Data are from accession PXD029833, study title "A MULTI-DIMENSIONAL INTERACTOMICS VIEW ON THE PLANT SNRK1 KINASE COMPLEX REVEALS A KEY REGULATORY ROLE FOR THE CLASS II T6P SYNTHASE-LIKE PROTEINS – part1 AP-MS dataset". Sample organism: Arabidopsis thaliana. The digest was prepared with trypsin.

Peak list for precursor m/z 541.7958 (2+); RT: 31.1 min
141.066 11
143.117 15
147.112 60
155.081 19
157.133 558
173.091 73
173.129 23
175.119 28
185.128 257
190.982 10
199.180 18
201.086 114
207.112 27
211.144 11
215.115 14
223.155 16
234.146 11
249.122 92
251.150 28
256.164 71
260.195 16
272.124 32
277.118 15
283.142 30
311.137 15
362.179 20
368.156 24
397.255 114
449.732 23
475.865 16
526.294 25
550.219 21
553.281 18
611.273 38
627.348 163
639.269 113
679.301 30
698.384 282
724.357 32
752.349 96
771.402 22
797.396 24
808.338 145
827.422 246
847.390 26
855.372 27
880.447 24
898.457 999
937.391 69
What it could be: {"AIAEATEHLK": 0.99}
PTMs: none; Chemical formula: C47H79N13O16; Theoretical neutral mass: 1081.5768 Da; Mass error: +0.3 ppm; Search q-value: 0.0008; Cleavage: one end was not made by the enzyme
Assigned peaks: y1 (147.112), y2 (260.195), y3 (397.255), y4 (526.294), y5 (627.348), y6 (698.384), y7 (827.422), y8 (898.457), y8 2+ (449.732), b2 (185.128), b3 (256.164), y8-H2O (880.447), a2 (157.133), int. AT-H2O (155.081), int. AT (173.091), int. AE (201.086), int. HL-CO (223.155), int. HL (251.150), int. AEA (272.124), int. TEH (368.156)